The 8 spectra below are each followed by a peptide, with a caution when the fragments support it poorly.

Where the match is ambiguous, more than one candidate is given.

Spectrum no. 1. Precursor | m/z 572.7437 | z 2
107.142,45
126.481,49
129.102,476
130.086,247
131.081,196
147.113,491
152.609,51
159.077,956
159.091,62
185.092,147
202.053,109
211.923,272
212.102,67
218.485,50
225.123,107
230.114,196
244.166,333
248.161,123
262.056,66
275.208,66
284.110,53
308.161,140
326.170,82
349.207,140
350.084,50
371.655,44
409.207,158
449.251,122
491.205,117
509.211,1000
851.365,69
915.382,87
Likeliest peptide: TGAGM[+15.9949]M[+15.9949]DC[+71.0371]KK (90%)
Protein match: Elongation factor Ts (tsf, P80700) | Location: 15-24
What each peak is: 129.102: y1-H2O, 130.086: y1-NH3, 131.081: a2, 147.113: y1, 159.077: b2, 212.102: b3-H2O, 230.114: b3, 275.208: y2, 449.251: y3, 915.382: y7

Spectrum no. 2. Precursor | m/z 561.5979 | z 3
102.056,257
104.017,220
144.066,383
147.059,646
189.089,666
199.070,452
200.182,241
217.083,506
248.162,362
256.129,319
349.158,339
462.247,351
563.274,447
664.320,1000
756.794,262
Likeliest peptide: DTSSVLC[+71.0371]ELTAEDTK (90%)
Protein match: Surfactin synthase subunit 2 (srfAB, Q04747) | Location: 3336-3350
What each peak is: 102.056: imm. E, 189.089: a2, 199.070: b2-H2O, 217.083: b2, 248.162: y2, 563.274: y5, 664.320: y6

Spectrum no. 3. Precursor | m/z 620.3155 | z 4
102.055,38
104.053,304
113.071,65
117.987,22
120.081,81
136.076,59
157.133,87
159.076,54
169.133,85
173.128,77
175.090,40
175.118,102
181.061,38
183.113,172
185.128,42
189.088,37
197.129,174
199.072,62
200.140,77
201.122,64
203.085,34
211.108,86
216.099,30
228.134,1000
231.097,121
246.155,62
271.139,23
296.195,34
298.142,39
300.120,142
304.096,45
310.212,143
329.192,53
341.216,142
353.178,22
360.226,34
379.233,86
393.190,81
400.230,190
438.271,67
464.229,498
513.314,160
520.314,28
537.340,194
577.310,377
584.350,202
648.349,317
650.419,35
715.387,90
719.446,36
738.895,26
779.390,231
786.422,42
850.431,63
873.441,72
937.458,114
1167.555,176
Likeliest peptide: LNIPVISAGMDTVTESAMAIAM(ox)AR (99%)
Mass error: +0.0 ppm | Protein match: Inosine-5'-monophosphate dehydrogenase (guaB, P21879) | Location: 42-65 | Residues whose order the peaks leave open: L1-N2, S7-V13, T14-E15
What each peak is: 102.055: imm. E, 104.053: imm. M, 157.133: internal-AI-CO, 159.076: internal-SA, 169.133: internal-PV-CO, 173.128: internal-IS-CO, 175.090: internal-AM-CO, 175.118: y1, 183.113: internal-IS-H2O, 185.128: internal-AI, 197.129: internal-PV, 200.140: a2, 201.122: internal-IS, 203.085: internal-AM, 211.108: b2-NH3, 216.099: internal-SAG, 228.134: b2, 231.097: internal-TE, 246.155: y2, 304.096: internal-GMD, 310.212: internal-IPV, 329.192: y3-CH4SO, 341.216: b3, 393.190: y3, 400.230: y4-CH4SO, 438.271: b4, 464.229: y4, 513.314: y5-CH4SO, 520.314: b5-NH3, 537.340: b5, 577.310: y5, 584.350: y6-CH4SO, 648.349: y6, 650.419: b6, 715.387: y7-CH4SO, 719.446: b7-H2O, 779.390: y7, 850.431: y8, 937.458: y9, 1167.555: y11

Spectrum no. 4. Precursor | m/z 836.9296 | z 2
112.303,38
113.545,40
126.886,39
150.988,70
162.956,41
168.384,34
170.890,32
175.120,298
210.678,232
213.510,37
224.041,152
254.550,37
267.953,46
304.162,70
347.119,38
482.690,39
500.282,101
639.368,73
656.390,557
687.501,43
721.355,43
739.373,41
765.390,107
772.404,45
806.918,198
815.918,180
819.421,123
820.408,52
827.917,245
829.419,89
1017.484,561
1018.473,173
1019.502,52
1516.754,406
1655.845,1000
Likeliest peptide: EAQGVNRFDPVRER (90%)
Mass error: +0.3 ppm | Protein match: Protein AroA(G) (aroA, P39912) | Location: 39-52 | Residues whose order the peaks leave open: E1-D9, P10-R12
What each peak is: 175.120: y1, 304.162: y2, 639.368: y5-NH3, 656.390: y5, 1017.484: b9

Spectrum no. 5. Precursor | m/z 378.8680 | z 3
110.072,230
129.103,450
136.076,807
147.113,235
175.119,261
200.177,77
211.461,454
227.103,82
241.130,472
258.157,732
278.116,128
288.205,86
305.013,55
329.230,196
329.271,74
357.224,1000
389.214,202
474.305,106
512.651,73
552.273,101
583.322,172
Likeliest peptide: TRVPEYNQK (99%)
Mass error: -0.7 ppm | Protein match: Putative sigma L-dependent transcriptional regulator YqiR (yqiR, P54529) | Location: 177-185 | Residues whose order the peaks leave open: T1-R2, P4-E5, N7-Q8
What each peak is: 129.103: y1-H2O, 136.076: imm. Y, 147.113: y1, 227.103: internal-PE, 241.130: b2-NH3, 258.157: b2, 278.116: internal-YN, 329.230: a3, 357.224: b3, 389.214: y3, 552.273: y4, 583.322: b5

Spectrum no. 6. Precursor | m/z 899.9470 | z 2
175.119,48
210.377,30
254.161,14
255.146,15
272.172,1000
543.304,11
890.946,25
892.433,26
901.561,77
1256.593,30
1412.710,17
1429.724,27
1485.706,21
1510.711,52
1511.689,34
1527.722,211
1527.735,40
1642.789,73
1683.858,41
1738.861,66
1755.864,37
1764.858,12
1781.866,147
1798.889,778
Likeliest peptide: DIC[+71.0371]EQLTRPERDPR (90%)
Protein match: Uncharacterized protein YdcI (ydcI, O31489) | Location: 615-628
What each peak is: 175.119: y1, 254.161: y2-H2O, 255.146: y2-NH3, 272.172: y2, 543.304: y4, 890.946: precursor-H2O++, 1256.593: b10, 1527.722: b12, 1683.858: y13, 1798.889: precursor

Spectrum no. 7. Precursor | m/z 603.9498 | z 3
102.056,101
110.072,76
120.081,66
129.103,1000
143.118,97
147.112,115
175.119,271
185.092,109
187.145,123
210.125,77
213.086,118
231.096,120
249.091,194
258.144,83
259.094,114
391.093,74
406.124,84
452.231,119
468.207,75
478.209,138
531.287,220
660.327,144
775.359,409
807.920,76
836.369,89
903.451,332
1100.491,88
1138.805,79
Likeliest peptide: M(ox)EEMGVTIKDEGEGLR (70%); alternatively MEEM(ox)GVTIKDEGEGLR (15%)
Same sequence; the site is what is uncertain.
Protein match: UDP-N-acetylglucosamine 1-carboxyvinyltransferase 1 (murAA, P70965) | Location: 268-283
What each peak is, assuming the first: 102.056: imm. E, 175.119: y1, 213.086: b2-CH4SO, 249.091: a2, 258.144: internal-GVT, 406.124: b3, 452.231: y8++, 531.287: y5, 660.327: y6, 775.359: y7, 903.451: y8

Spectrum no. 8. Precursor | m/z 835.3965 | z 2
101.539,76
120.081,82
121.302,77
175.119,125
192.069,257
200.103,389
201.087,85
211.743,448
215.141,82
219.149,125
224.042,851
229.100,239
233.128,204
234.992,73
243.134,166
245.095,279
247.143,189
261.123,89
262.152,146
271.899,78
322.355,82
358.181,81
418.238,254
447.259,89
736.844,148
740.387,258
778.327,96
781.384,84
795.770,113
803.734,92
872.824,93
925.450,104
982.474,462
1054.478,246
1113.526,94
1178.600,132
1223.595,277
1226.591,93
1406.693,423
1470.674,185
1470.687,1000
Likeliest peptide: AQPM[+15.9949]LMGC[+71.0371]YGIGVSR (85%); alternatively something else (15%)
Protein match: Proline--tRNA ligase (proS, O31755) | Location: 433-447
What each peak is: 175.119: y1, 200.103: b2, 262.152: y2, 358.181: internal-PM[+15.9949]L, 418.238: y4, 925.450: y8, 982.474: y9, 1113.526: y10, 1226.591: y11, 1406.693: y13-CH4SO, 1470.687: y13

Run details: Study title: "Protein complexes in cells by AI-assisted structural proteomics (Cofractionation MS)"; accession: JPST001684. This one is from Bacillus subtilis subsp. subtilis str. 168. Proteins were subjected to digestion with trypsin. The mass spectrometer used for acquisition was Q Exactive.